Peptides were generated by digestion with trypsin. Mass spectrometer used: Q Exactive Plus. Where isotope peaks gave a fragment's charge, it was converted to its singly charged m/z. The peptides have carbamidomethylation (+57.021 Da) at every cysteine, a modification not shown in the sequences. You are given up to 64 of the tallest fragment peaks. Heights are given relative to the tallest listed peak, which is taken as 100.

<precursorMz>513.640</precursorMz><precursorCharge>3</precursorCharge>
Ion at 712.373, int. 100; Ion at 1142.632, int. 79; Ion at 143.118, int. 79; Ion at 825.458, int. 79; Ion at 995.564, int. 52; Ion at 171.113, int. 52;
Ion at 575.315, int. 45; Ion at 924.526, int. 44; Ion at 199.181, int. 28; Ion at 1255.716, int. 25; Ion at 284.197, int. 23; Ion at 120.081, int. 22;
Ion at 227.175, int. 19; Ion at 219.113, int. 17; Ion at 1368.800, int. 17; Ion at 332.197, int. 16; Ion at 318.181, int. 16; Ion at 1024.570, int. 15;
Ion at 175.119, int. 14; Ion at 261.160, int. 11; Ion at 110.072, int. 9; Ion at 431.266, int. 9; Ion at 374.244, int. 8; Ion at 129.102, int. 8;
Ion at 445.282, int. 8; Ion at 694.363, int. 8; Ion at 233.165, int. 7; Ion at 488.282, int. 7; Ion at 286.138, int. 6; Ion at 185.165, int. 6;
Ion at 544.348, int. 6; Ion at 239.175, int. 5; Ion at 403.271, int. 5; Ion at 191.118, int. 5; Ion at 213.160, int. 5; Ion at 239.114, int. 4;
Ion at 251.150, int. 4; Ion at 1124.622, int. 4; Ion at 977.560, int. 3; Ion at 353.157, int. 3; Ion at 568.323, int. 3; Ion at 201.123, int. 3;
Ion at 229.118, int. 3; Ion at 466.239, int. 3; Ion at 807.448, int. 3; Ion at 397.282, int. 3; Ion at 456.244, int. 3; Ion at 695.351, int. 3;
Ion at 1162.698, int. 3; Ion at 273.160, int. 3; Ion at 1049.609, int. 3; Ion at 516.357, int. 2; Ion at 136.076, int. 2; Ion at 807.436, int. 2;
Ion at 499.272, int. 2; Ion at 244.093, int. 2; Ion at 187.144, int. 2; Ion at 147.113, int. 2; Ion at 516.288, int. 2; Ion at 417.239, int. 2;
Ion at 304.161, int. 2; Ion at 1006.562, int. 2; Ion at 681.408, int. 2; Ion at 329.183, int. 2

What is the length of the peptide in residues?
Length: 14 residues.

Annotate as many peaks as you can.
175.119 = y1 +R | 304.161 = y2 +E | 488.282 = y4 +AI | 575.315 = y5 +S | 712.373 = y6 +H | 825.458 = y7 +L | 924.526 = y8 +V | 995.564 = y9 +A | 1142.632 = y10 +F | 1255.716 = y11 +L | 1368.800 = y12 +L | 171.113 = b2 +AV | 284.197 = b3 +L | 397.282 = b4 +L | 544.348 = b5 +F | 694.363 = y6-H2O | 695.351 = y6-NH3 | 807.448 = y7-H2O | 977.560 = y9-H2O | 1124.622 = y10-H2O | 143.118 = a2 | 516.357 = a5 | 185.165 = internal VL-CO | 191.118 = internal FA-CO | 199.181 = internal LL-CO | 213.160 = internal VL | 219.113 = internal FA | 227.175 = internal LL | 233.165 = internal LF-CO | 251.150 = internal LH | 261.160 = internal LF | 318.181 = internal FAV | 332.197 = internal LFA | 374.244 = internal LLF | 431.266 = internal LFAV | 445.282 = internal LLFA | 110.072 = imm(H) | 120.081 = imm(F)

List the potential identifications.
{"AVLLFAVLHSAIER": "99%"}